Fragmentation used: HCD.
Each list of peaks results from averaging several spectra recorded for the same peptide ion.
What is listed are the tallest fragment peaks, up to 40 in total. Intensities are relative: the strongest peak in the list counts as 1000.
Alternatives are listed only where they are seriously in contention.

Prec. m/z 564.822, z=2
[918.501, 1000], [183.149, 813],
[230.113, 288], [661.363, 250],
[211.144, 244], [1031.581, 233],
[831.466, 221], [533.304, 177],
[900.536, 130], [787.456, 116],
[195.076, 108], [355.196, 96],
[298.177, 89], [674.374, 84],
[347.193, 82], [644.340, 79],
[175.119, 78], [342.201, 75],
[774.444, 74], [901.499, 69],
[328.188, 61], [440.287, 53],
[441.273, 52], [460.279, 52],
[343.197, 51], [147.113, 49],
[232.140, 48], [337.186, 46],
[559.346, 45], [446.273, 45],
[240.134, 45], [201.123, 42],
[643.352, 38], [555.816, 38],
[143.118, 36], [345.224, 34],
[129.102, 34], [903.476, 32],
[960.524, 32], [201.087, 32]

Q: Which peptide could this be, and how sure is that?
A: PLSGIQSTLGR, 99%

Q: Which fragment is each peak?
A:
175.119	y1+
232.140	y2+
345.224	y3+
446.273	y4+
533.304	y5+
661.363	y6+
774.444	y7+
831.466	y8+
918.501	y9+
1031.581	y10+
211.144	b2+
298.177	b3+
355.196	b4+
643.352	y6-H2O+
644.340	y6-NH3+
337.186	b4-H2O+
183.149	a2+
555.816	parent-H2O++
201.123	internal LS